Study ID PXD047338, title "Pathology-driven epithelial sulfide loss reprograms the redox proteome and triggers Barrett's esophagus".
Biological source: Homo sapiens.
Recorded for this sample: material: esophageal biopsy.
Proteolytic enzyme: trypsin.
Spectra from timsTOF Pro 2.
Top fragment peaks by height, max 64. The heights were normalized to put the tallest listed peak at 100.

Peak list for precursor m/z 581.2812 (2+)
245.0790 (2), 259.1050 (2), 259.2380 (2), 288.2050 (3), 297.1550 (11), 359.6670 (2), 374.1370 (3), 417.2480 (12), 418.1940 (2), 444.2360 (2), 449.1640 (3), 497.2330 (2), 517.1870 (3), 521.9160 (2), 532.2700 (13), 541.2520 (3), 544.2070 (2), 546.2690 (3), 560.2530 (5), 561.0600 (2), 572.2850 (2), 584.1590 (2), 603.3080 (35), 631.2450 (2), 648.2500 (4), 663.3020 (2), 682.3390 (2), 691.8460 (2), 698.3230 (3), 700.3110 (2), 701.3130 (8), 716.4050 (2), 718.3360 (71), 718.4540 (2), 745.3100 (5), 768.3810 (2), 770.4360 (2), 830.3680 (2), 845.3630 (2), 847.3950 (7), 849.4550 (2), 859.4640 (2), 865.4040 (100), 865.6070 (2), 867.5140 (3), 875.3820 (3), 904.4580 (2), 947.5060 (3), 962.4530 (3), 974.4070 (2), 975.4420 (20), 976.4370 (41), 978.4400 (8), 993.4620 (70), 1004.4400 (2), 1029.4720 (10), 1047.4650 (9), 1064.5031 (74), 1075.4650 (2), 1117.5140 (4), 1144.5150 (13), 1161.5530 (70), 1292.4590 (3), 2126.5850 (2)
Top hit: PAQFDADELR
Match probability: 0.99
Modifications: none; Monoisotopic mass: 1160.5462 Da; Matched intensity: 81%; Source protein: Annexin A1 (ANXA1, P04083); Neutral mass: 1160.548 Da; Stretches of unproven order: L9-R10
Fragment matches:
245.0790 2 ?
259.1050 2 ?
259.2380 2 ?
288.2050 3 y2+
297.1550 11 b3+
359.6670 2 y6++
374.1370 3 ?
417.2480 12 y3+
418.1940 2 ?
444.2360 2 ?
449.1640 3 internal FDAD
497.2330 2 y8++
517.1870 3 ?
521.9160 2 ?
532.2700 13 y4+
541.2520 3 ?
544.2070 2 ?
546.2690 3 ?
560.2530 5 ?
561.0600 2 ?
572.2850 2 ?
584.1590 2 ?
603.3080 35 y5+
631.2450 2 ?
648.2500 4 ?
663.3020 2 ?
682.3390 2 ?
691.8460 2 ?
698.3230 3 ?
700.3110 2 ?
701.3130 8 y6-NH3+
716.4050 2 ?
718.3360 71 y6+
718.4540 2 ?
745.3100 5 b7+
768.3810 2 ?
770.4360 2 ?
830.3680 2 ?
845.3630 2 ?
847.3950 7 y7-H2O+
849.4550 2 ?
859.4640 2 ?
865.4040 100 y7+
865.6070 2 ?
867.5140 3 ?
875.3820 3 ?
904.4580 2 ?
947.5060 3 ?
962.4530 3 ?
974.4070 2 ?
975.4420 20 y8-H2O+
976.4370 41 y8-NH3+
978.4400 8 ?
993.4620 70 y8+
1004.4400 2 ?
1029.4720 10 ?
1047.4650 9 y9-NH3+
1064.5031 74 y9+
1075.4650 2 ?
1117.5140 4 ?
1144.5150 13 ?
1161.5530 70 precursor+
1292.4590 3 ?
2126.5850 2 ?